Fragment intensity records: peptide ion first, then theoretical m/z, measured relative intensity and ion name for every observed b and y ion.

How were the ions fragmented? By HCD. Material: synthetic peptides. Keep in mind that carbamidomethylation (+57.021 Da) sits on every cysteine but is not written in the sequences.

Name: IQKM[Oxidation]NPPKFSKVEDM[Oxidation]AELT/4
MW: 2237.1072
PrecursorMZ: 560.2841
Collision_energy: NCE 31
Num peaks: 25
120.066 100 y1
233.150 16 y2
242.150 26 b2
316.165 2 b5++
364.692 2 b6++
370.245 2 b3
413.218 1 b7++
477.266 3 b8++
515.282 3 b13+++
517.280 2 b4
550.800 2 b9++
553.624 4 b14+++
594.316 3 b10++
602.636 7 b15+++
626.315 29 b16+++
631.323 10 b5
658.363 4 b11++
669.329 43 b17+++
707.024 10 b18+++
707.350 10 y12++
772.419 6 b13++
829.932 3 b14++
903.450 2 b15++
938.968 4 b16++
1003.490 10 b17++

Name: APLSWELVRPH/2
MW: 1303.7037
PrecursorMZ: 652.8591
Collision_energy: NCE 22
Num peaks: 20
156.077 12 y1
169.097 14 b2
253.130 89 y2
282.181 24 b3
369.213 23 b4
409.231 54 y3
508.299 34 y4
512.272 17 y8++
555.293 19 b5
568.814 24 y9++
617.341 48 y10++
621.383 36 y5
684.335 22 b6
750.426 60 y6
797.419 19 b7
896.488 38 b8
936.505 44 y7
1023.537 63 y8
1052.589 100 b9
1136.621 20 y9

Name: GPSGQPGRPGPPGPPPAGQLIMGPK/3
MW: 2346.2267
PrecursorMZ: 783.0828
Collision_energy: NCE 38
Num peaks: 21
147.113 30 y1
155.081 88 b2
242.114 24 b3
244.166 69 y2
299.135 10 b4
301.187 100 y3
427.194 11 b5
432.228 49 y4
524.246 22 b6
545.312 17 y5
571.789 13 b13++
757.413 11 y16++
834.422 11 b9
845.426 18 b19++
891.443 11 b10
901.968 10 b20++
912.501 85 y19++
988.496 13 b11
1011.566 26 y10
1108.618 27 y11
1513.820 10 y16

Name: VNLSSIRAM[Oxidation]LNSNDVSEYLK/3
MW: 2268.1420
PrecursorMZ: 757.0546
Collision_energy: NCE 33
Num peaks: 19
147.113 19 y1
214.119 100 b2
260.197 20 y2
327.203 11 b3
423.260 18 y3
552.303 8 y4
639.335 22 y5
738.403 17 y6
828.406 4 y14++
853.430 10 y7
884.949 6 y15++
928.465 21 y16++
967.473 10 y8
971.981 45 y17++
988.524 8 b9
1028.523 32 y18++
1054.505 16 y9
1085.544 14 y19++
1168.548 6 y10

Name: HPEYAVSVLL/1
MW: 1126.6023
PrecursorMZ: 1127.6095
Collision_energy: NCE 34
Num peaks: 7
235.119 100 b2
527.225 25 b4
598.262 28 b5
697.330 39 b6
784.362 22 b7
883.431 22 b8
996.515 26 b9

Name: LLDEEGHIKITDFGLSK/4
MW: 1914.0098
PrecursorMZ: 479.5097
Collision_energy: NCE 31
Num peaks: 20
147.113 32 y1
227.175 100 b2
234.145 17 y2
342.202 5 b3
404.250 15 y4
504.790 11 y9++
518.277 5 b9++
551.319 27 y5
561.332 5 y10++
563.621 73 y15+++
601.316 28 y16+++
629.861 5 y11++
658.372 29 y12++
666.346 17 y6
722.893 41 y13++
767.393 27 y7
787.415 39 y14++
844.928 58 y15++
880.477 14 y8
1008.572 11 y9

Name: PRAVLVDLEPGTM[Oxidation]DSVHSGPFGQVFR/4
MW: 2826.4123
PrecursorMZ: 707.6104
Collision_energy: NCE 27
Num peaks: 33
175.119 2 y1
269.179 1 b5++
318.713 1 b6++
322.187 1 y2
376.227 20 b7++
421.256 1 y3
424.267 3 b4
425.732 1 y7++
432.769 9 b8++
497.290 13 b9++
537.351 7 b5
549.314 1 y4
566.288 2 y10++
612.290 100 y17+++
615.823 1 y11++
636.419 10 b6
659.339 2 y12++
692.346 2 b20+++
698.369 2 b13++
716.852 3 y13++
751.446 39 b7
755.882 1 b14++
799.398 1 b15++
840.894 3 y15++
850.457 3 y7
864.530 15 b8
869.404 6 y16++
907.478 5 y8
917.931 78 y17++
982.452 3 y18++
993.573 33 b9
1131.569 2 y10
1317.670 1 y12

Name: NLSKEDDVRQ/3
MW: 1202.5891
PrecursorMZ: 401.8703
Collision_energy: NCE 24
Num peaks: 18
147.076 4 y1
201.627 2 y3++
228.134 6 b2
259.140 1 y4++
303.178 18 y2
315.166 1 b3
316.654 1 y5++
381.175 1 y6++
402.246 29 y3
445.222 13 y7++
488.738 100 y8++
517.273 8 y4
529.267 1 b9++
545.280 19 y9++
632.300 6 y5
761.342 14 y6
802.358 1 b7
889.437 1 y7

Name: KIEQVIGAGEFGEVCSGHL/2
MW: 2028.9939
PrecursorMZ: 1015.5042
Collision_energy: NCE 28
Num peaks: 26
242.186 8 b2
269.161 39 y2
326.182 16 y3
371.229 20 b3
413.214 28 y4
499.287 16 b4
573.245 55 y5
598.356 58 b5
672.313 30 y6
711.440 84 b6
768.461 16 b7
801.356 11 y7
839.499 40 b8
858.377 36 y8
894.915 7 y17++
896.520 9 b9
1005.446 36 y9
1025.563 18 b10
1134.488 13 y10
1172.631 12 b11
1191.510 54 y11
1262.547 19 y12
1319.568 100 y13
1358.695 8 b13
1432.653 44 y14
1457.763 5 b14

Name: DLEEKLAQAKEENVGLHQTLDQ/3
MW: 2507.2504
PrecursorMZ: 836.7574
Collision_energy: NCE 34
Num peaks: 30
147.076 23 y1
229.118 100 b2
262.103 18 y2
358.161 44 b3
375.187 3 y3
464.243 4 b8++
487.203 22 b4
604.294 7 y5
615.298 11 b5
628.330 10 b11++
692.851 15 b12++
728.383 36 b6
741.353 23 y6
749.873 5 b13++
799.407 26 b14++
799.420 26 b7
884.460 5 b16++
911.458 13 y8
927.478 12 b8
947.487 4 y17++
952.989 6 b17++
998.515 13 b9
1010.527 9 y9
1011.534 5 y18++
1067.542 4 b19++
1124.569 4 y10
1126.610 4 b10
1253.612 6 y11
1382.655 7 y12
1767.912 4 b16

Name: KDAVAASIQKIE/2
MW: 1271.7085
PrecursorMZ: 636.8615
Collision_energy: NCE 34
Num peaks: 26
148.060 39 y1
244.129 99 b2
261.145 92 y2
315.166 70 b3
322.174 5 b7++
378.716 1 b8++
389.239 100 y3
414.235 54 b4
442.745 4 b9++
485.272 44 b5
506.793 17 b10++
517.298 27 y4
556.309 57 b6
563.335 56 b11++
630.382 9 y5
643.341 79 b7
717.414 17 y6
756.425 66 b8
788.451 16 y7
859.488 35 y8
884.484 85 b9
958.557 9 y9
1012.579 35 b10
1029.594 9 y10
1125.663 2 b11
1144.621 19 y11

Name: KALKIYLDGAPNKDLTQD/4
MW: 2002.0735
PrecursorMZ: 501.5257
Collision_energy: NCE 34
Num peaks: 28
134.045 100 y1
200.139 6 b2
262.103 10 y2
313.223 17 b3
359.237 4 b6++
363.151 4 y3
415.779 4 b7++
441.318 12 b4
465.730 4 y8++
473.292 15 b8++
501.803 13 b9++
509.956 22 b14+++
537.321 10 b10++
547.651 4 b15+++
554.402 12 b5
581.333 2 b16+++
585.848 3 b11++
642.869 5 b12++
706.917 2 b13++
717.466 9 b6
719.357 3 y6
764.430 10 b14++
820.972 5 b15++
830.550 7 b7
930.453 2 y8
945.577 8 b8
1002.598 2 b9
1073.635 16 b10

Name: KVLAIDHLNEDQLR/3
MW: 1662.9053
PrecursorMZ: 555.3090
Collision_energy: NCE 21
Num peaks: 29
175.119 3 y1
228.171 15 b2
288.203 1 y2
341.255 4 b3
387.691 1 y6++
389.235 17 b7++
412.292 2 b4
416.262 5 y3
444.233 9 y7++
445.777 23 b8++
502.798 9 b9++
512.762 12 y8++
525.376 3 b5
531.289 5 y4
567.319 6 b10++
570.276 11 y9++
624.833 8 b11++
626.818 10 y10++
640.403 5 b6
660.331 5 y5
662.336 22 y11++
688.862 1 b12++
718.878 100 y12++
745.404 1 b13++
768.412 82 y13++
774.374 18 y6
777.462 7 b7
887.458 6 y7
1139.544 1 y9